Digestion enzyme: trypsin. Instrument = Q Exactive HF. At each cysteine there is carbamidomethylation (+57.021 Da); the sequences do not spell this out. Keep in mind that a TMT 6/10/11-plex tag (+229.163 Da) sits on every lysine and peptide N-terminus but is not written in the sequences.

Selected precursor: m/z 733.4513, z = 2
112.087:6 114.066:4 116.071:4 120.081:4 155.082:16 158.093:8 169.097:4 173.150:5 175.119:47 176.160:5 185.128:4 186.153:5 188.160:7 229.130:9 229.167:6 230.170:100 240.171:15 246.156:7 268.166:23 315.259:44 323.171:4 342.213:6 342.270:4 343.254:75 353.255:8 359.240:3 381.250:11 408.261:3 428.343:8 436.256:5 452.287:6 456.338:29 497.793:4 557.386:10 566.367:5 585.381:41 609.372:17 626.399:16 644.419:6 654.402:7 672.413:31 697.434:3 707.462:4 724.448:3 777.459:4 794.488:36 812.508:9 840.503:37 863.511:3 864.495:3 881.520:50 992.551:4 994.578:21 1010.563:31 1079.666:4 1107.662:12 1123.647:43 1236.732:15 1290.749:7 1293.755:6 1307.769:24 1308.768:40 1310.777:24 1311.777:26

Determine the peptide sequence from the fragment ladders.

The precursor sits at m/z 733.4513 with charge 2+, so the neutral mass is 1464.888 Da.

y ladder from the C-terminus, baseline water + proton = 19.018:
y1 175.119: +156.101 = R
y2 246.156: +71.037 = A
y3 359.240: +113.084 = L/I
y? 626.399: +267.159 = a gap that this step does not resolve
y? 697.434: +71.035 = A
y? 794.488: +97.054 = P
y? 881.520: +87.032 = S
y? 1010.563: +129.043 = E
y? 1123.647: +113.084 = L/I
Intact peptide (MH+) less the final y ion: 342.25 = L/I with the terminal +229.16

b-ion ladder, read starting at the N-terminus, from a single proton (1.007):
b1 343.254: +342.247 = L/I with the terminal +229.16
b2 456.338: +113.084 = L/I
b3 585.381: +129.043 = E
b4 672.413: +87.032 = S
b6 840.503: +168.090 = a gap that could be A + P
b8 994.578: +154.075 = a gap that could be G + P
b9 1107.662: +113.084 = L/I
The whole peptide (MH+ - H2O) lies 340.22 above the last b ion, matching a gap that this step does not resolve

These steps get as far as LLESPA(154.075 Da)LLAR, leaving the gaps open. Mass does not tell L from I, so L stands for either.

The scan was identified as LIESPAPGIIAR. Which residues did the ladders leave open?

154.075: PG, 154.074 by calculation
Whole peptide: calculated 1464.887 Da, measured 1464.888.

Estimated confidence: 99%
Ion assignments:
  112.087 imm(R-NH3)
  155.082 int(PG)
  158.093 y(1)-NH3
  169.097 int(PA)
  175.119 y(1)
  185.128 int(IA)
  229.130 y(2)-NH3
  230.170 whole tag
  246.156 y(2)
  268.166 int(PGI)
  315.259 a(1)
  323.171 int(PAPG)
  342.213 y(3)-NH3
  343.254 b(1)
  359.240 y(3)
  381.250 int(PGII)
  428.343 a(2)
  436.256 int(PAPGI)
  452.287 int(PGIIA)
  456.338 b(2)
  557.386 a(3)
  585.381 b(3)
  609.372 y(6)-NH3
  626.399 y(6)
  644.419 a(4)
  654.402 b(4)-H2O
  672.413 b(4)
  697.434 y(7)
  724.448 parent-H2O²⁺
  777.459 y(8)-NH3
  794.488 y(8)
  812.508 a(6)
  840.503 b(6)
  863.511 y(9)-H2O
  864.495 y(9)-NH3
  881.520 y(9)
  992.551 y(10)-H2O
  994.578 b(8)
  1010.563 y(10)
  1079.666 a(9)
  1107.662 b(9)
  1123.647 y(11)